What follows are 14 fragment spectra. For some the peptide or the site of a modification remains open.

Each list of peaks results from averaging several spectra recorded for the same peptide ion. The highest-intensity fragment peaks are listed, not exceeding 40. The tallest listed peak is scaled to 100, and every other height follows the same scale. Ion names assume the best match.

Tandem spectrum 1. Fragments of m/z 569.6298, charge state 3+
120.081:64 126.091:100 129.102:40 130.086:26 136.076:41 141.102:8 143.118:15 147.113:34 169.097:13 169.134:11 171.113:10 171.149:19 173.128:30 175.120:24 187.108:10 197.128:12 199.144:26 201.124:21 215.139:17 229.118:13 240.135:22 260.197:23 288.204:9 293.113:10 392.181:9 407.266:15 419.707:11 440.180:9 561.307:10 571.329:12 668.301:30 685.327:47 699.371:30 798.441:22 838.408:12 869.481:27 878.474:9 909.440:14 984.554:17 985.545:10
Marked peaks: 147.11 (y1 +K), 260.20 (y2 +L), 407.27 (y3 +F), 699.37 (y5 +EY), 798.44 (y6 +V), 869.48 (y7 +A), 668.30 (b6), 838.41 (b7 +K(+42.01)), 419.71 (b7²⁺), 909.44 (b8 +A), 129.10 (y1-H2O), 130.09 (y1-NH3), 171.11 (internal-AV), 201.12 (internal-VE-CO), 229.12 (internal-VE), 293.11 (internal-EY), 392.18 (internal-VEY), 440.18 (internal-EYF), 120.08 (imm. F), 126.09 (imm. K(ac)-NH3), 136.08 (imm. Y), 143.12 (imm. K(ac))
Proposed peptide: TTNHDVK(+42.01)AVEYFLK
Probability correct: 98%
Theoretical neutral mass: 1705.8675 Da; Bond coverage: 7 of 13; Source protein: Adenylosuccinate lyase (purB, P0AB89)

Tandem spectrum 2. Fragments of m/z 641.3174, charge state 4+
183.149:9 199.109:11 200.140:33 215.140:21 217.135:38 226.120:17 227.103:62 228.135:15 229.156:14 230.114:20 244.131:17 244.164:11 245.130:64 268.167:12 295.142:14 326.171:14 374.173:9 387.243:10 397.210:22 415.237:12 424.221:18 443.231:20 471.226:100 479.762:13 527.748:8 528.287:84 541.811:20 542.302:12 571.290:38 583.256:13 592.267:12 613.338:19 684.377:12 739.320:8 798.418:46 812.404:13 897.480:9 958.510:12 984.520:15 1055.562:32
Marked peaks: 424.22 (y4), 571.29 (y5 +F), 684.38 (y6 +I), 798.42 (y7 +N), 897.48 (y8 +V), 984.52 (y9 +S), 268.17 (b3 +AVP)
Proposed peptide: AVPVC(+305.07)GHLGLTPQSVNIFGGYK
Probability correct: 90%
Theoretical neutral mass: 2561.2407 Da; Bond coverage: 7 of 21; Source protein: 3-methyl-2-oxobutanoate hydroxymethyltransferase (panB, P31057)

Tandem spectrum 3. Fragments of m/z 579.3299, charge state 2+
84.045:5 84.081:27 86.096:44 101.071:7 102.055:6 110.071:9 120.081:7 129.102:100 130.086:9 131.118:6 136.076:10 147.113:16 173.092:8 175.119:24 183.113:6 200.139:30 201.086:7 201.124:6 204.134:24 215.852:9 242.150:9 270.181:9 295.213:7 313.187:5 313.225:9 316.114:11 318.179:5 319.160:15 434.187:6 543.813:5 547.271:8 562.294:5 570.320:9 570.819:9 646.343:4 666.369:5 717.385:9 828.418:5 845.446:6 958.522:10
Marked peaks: 147.11 (y1 +K), 204.13 (y2 +G), 319.16 (y3 +N(+0.98)), 434.19 (y4 +D), 547.27 (y5 +L), 646.34 (y6 +V), 717.39 (y7 +A), 845.45 (y8 +Q), 958.52 (y9 +L), 543.81 (y10²⁺ +K), 200.14 (b2 +AK), 313.23 (b3 +L), 129.10 (y1-H2O), 130.09 (y1-NH3), 828.42 (y8-NH3), 183.11 (b2-NH3), 295.21 (b3-H2O), 570.32 (prec-H2O²⁺), 570.82 (prec-NH3²⁺), 242.15 (internal-LQ), 313.19 (internal-LQA), 84.05 (imm. Q-NH3), 84.08 (imm. K-NH3), 86.10 (imm. L/I), 101.07 (imm. Q)
Proposed peptide: AKLQAVLDN(+0.98)GK
Probability correct: 99%
Theoretical neutral mass: 1156.6452 Da; Bond coverage: 10 of 10; Source protein: Thymidine phosphorylase (deoA, P07650)

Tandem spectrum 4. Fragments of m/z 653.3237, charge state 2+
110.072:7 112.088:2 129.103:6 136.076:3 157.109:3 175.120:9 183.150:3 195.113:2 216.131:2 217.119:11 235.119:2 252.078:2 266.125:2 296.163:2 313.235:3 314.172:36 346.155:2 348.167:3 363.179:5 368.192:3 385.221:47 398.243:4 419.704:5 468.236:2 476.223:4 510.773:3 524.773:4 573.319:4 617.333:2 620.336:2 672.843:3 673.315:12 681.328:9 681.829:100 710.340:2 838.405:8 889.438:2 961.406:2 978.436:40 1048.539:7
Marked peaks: 175.12 (y1 +R), 363.18 (y3 +GM), 385.22 (b3 +RID), 157.11 (y1-H2O), 346.16 (y3-NH3), 368.19 (b3-NH3), 620.34 (b6-H2O), 112.09 (imm. R-NH3)
Proposed peptide: RIDPVGAC(+31.99)VGMR
Probability correct: 90%
Theoretical neutral mass: 1304.6329 Da; Bond coverage: 3 of 11; Source protein: Transcription termination/antitermination protein NusA (nusA, P0AFF6)

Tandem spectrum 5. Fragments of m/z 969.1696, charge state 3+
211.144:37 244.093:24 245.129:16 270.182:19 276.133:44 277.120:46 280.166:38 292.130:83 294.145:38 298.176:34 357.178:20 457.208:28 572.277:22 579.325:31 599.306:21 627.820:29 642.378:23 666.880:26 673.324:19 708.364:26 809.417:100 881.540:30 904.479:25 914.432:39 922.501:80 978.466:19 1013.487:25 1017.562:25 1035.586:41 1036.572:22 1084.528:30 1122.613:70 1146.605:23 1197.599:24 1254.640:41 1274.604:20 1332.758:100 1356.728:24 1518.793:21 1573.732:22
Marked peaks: 579.33 (y5), 708.36 (y6 +E), 809.42 (y7 +T), 922.50 (y8 +I), 1035.59 (y9 +L), 1122.61 (y10 +S), 1332.76 (y12 +PL), 666.88 (y12²⁺), 1518.79 (y14 +GE), 572.28 (b5), 673.32 (b6 +T), 1274.60 (b12), 1573.73 (b15 +LGE), 904.48 (y8-H2O), 1017.56 (y9-H2O), 211.14 (internal-PL), 280.17 (internal-PLS-H2O), 298.18 (internal-PLS)
Proposed peptide: GTGK(+42.01)WTSQSALDLGEPLSLITESVFAR
Probability correct: 70%
Other candidates: (+42.01)-GTGKWTSQSALDLGEPLSLITESVFAR (prob. 20%)
Source protein: 6-phosphogluconate dehydrogenase, decarboxylating (gnd, P00350)

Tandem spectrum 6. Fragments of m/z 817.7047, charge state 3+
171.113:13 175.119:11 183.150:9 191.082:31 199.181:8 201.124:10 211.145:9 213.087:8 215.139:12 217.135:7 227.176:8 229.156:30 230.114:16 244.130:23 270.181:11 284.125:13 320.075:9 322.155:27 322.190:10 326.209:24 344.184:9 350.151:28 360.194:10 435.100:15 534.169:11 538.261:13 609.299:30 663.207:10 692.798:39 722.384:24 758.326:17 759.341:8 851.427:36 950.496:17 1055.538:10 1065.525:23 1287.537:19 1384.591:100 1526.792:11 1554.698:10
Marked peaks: 175.12 (y1 +R), 322.19 (y2 +F), 538.26 (y4 +SE), 609.30 (y5 +A), 722.38 (y6 +I), 851.43 (y7 +E), 950.50 (y8 +V), 1065.53 (y9 +D), 1287.54 (y10 +C(+119.00)), 1384.59 (y11 +P), 692.80 (y11²⁺), 1554.70 (y13 +GI), 350.15 (b2 +YW), 322.16 (a2), 171.11 (internal-GI), 183.15 (internal-IP-CO), 201.12 (internal-SL), 211.15 (internal-IP), 320.08 (internal-PC(+119.00)), 435.10 (internal-PC(+119.00)D), 534.17 (internal-PC(+119.00)DV), 663.21 (internal-PC(+119.00)DVE)
Proposed peptide: YWFESLAGIPC(+119.00)DVEIASEFR
Probability correct: 99%
Theoretical neutral mass: 2450.0923 Da; Bond coverage: 12 of 19; Source protein: Glutamine--fructose-6-phosphate aminotransferase [isomerizing] (glmS, P17169)

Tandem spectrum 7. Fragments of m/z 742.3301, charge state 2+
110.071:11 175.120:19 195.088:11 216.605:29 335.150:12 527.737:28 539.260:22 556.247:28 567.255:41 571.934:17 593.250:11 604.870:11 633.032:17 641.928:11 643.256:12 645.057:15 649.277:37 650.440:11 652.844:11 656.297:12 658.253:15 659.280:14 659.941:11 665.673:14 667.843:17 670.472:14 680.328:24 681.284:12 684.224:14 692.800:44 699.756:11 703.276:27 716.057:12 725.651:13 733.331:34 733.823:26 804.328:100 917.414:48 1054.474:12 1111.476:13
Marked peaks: 175.12 (y1 +R), 703.28 (y5), 804.33 (y6 +T), 917.41 (y7 +I), 1054.47 (y8 +H), 527.74 (y8²⁺), 1111.48 (y9 +G), 556.25 (y9²⁺), 649.28 (y11²⁺ +GE), 692.80 (y12²⁺ +S), 567.26 (b6), 680.33 (b7 +I), 539.26 (a6), 733.33 (prec-H2O²⁺), 733.82 (prec-NH3²⁺), 195.09 (internal-GH), 110.07 (imm. H)
Proposed peptide: VSGEGHITC(+57.02)GHC(+71.04)R
Probability correct: 99%
Theoretical neutral mass: 1482.6456 Da; Bond coverage: 8 of 12; Source protein: L-threonine 3-dehydrogenase (tdh, P07913)

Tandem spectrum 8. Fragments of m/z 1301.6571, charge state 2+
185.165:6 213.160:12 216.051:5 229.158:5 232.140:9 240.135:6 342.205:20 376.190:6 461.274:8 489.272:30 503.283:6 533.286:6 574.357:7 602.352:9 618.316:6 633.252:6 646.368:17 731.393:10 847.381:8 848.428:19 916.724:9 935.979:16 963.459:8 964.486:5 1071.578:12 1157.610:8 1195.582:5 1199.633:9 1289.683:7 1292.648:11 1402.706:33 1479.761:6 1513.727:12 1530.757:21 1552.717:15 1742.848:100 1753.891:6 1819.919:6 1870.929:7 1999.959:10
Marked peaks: 232.14 (y2 +GR), 533.29 (y5 +MAV), 646.37 (y6 +I), 848.43 (y8 +SD), 963.46 (y9 +D), 1402.71 (y13), 1195.58 (y21²⁺), 213.16 (b2 +IV), 342.21 (b3 +E), 489.27 (b4 +F), 602.35 (b5 +I), 731.39 (b6 +E), 1071.58 (b9 +KPD), 1513.73 (y14-H2O), 185.17 (a2), 461.27 (a4), 574.36 (a5), 1292.65 (prec-H2O²⁺), 376.19 (internal-VEF)
Proposed peptide: IVEFIEKPDQ(+0.98)PQTLDSDIMAVGR
Probability correct: 65%
Other candidates: IVEFIEKPDQPQ(+0.98)TLDSDIMAVGR (prob. 35%)
Source protein: UTP--glucose-1-phosphate uridylyltransferase (galF, P0AAB6)

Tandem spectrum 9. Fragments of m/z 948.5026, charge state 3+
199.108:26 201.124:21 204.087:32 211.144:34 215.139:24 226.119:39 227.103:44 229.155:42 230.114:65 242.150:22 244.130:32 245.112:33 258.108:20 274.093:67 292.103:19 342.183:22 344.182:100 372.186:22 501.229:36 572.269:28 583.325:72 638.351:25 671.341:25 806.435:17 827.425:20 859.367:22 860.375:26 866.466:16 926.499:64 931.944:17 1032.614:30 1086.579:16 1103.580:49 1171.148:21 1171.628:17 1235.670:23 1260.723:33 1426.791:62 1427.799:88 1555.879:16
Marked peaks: 806.44 (y7), 1103.58 (y10 +PAE), 1426.79 (y13 +PIL), 866.47 (y23³⁺), 1086.58 (y10-NH3), 1427.80 (y13 13C)
Proposed peptide: (+45.99)-SLQEAVMEEIIKPILPAEWLTSATK
Probability correct: 60%
Other candidates: something unlisted (prob. 40%)

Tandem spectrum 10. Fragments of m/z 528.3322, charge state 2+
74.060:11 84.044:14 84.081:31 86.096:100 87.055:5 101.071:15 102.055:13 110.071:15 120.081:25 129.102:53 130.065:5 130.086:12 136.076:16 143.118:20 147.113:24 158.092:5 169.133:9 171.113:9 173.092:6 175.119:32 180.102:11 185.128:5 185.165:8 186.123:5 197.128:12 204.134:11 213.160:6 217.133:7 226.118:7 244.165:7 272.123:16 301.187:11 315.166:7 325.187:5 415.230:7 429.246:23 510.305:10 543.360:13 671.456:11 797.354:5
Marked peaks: 175.12 (y1 +R), 543.36 (y5), 671.46 (y6 +K), 272.12 (b3 +GDV), 158.09 (y1-NH3), 84.08 (imm. K-NH3), 86.10 (imm. L/I)
Proposed peptide: GDVLKAVVVR
Probability correct: 90%
Theoretical neutral mass: 1054.6499 Da; Bond coverage: 4 of 9; Source protein: Large ribosomal subunit protein uL14 (rplN, P0ADY3)

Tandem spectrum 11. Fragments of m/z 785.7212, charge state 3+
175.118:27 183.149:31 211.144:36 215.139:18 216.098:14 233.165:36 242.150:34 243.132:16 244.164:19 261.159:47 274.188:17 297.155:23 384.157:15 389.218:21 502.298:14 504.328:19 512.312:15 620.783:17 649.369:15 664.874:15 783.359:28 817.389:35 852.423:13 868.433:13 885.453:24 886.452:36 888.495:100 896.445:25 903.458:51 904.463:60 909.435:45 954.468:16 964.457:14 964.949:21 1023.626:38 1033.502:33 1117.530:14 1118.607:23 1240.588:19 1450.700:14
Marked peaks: 175.12 (y1 +R), 783.36 (y5), 896.45 (y6 +L), 1033.50 (y7 +H), 817.39 (y11²⁺), 909.44 (y13²⁺ +PS), 211.14 (b2 +LP), 964.46 (y14-H2O²⁺), 964.95 (y14-NH3²⁺), 183.15 (a2), 297.16 (internal-PAQ)
Proposed peptide: LPAQQPSPWW(+31.99)VHLWVC(+57.02)YR
Probability correct: 45%
Other candidates: LPAQQPSPW(+31.99)WVHLWVC(+57.02)YR (prob. 45%)
Source protein: Magnesium-transporting ATPase, P-type 1 (mgtA, P0ABB8)

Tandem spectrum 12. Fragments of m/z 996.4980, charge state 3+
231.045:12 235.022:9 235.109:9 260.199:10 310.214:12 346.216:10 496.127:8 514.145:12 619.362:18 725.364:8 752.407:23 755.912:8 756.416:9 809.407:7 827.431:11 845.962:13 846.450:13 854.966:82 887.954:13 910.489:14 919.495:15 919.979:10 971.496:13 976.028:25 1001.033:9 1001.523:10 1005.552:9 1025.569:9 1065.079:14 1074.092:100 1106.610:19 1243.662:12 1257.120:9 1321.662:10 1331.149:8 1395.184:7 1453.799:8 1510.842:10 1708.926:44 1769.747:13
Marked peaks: 260.20 (y2 +IK), 1005.55 (y8), 1106.61 (y9 +T), 1243.66 (y10 +H), 1453.80 (y12 +PL), 1510.84 (y13 +G), 755.91 (y13²⁺), 1708.93 (y15 +PT), 854.97 (y15²⁺), 919.50 (y16²⁺ +E), 976.03 (y17²⁺ +L), 1025.57 (y18²⁺ +V), 1074.09 (y19²⁺ +P), 1321.66 (y21²⁺ +SC(+305.07)), 1395.18 (y22²⁺ +F), 346.22 (b3 +VVF), 845.96 (y15-H2O²⁺), 846.45 (y15-NH3²⁺), 910.49 (y16-H2O²⁺), 1065.08 (y19-H2O²⁺), 235.11 (internal-FS), 310.21 (internal-PVL), 496.13 (internal-SC(+305.07)), 756.42 (y13²⁺ 13C)
Proposed peptide: VVFSC(+305.07)PVLEPTGPLHTQFGYHIIK
Probability correct: 99%
Theoretical neutral mass: 2986.4721 Da; Bond coverage: 13 of 23; Source protein: Peptidyl-prolyl cis-trans isomerase C (ppiC, P0A9L5)

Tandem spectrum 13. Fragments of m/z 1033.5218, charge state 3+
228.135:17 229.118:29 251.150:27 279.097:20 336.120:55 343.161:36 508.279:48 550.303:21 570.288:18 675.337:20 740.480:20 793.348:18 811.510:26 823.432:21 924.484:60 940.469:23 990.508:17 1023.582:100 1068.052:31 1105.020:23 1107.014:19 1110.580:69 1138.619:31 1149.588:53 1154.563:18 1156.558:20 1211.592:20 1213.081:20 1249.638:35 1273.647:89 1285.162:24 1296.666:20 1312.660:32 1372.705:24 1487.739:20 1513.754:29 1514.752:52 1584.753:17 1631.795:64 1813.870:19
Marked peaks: 508.28 (y4), 990.51 (y17²⁺), 228.14 (b2 +IN), 343.16 (b3 +D), 1487.74 (y12-NH3)
Proposed peptide: INDWASIYGVVGVGYGK(+42.05)FQTTEYPTYK
Probability correct: 60%
Other candidates: something unlisted (prob. 40%)

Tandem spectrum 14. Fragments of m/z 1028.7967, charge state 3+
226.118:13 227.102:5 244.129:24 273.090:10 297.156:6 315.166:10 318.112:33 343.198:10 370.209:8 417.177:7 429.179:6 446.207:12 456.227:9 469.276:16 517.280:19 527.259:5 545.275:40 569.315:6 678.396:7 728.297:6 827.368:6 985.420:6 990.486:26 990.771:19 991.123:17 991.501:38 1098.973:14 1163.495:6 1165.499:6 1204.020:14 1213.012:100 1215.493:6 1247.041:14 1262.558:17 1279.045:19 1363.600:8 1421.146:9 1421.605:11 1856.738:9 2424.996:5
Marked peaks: 728.30 (y5), 827.37 (y6 +V), 1421.15 (y24²⁺), 244.13 (b2 +KD), 315.17 (b3 +A), 446.21 (b4 +M), 545.28 (b5 +V), 1213.01 (y20-H2O²⁺), 226.12 (b2-H2O), 227.10 (b2-NH3), 297.16 (b3-H2O), 429.18 (b4-NH3), 527.26 (b5-H2O), 517.28 (a5), 318.11 (internal-DAM), 417.18 (internal-DAMV), 456.23 (internal-PMGGL), 569.32 (internal-PMGGLL)
Proposed peptide: KDAMVPMGGLLC(+57.02)MKDNSFFDVYTEC(+57.02)R
Probability correct: 60%
Other candidates: something unlisted (prob. 40%)

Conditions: This sample is of Escherichia coli origin. MS/MS fragmentation: HCD.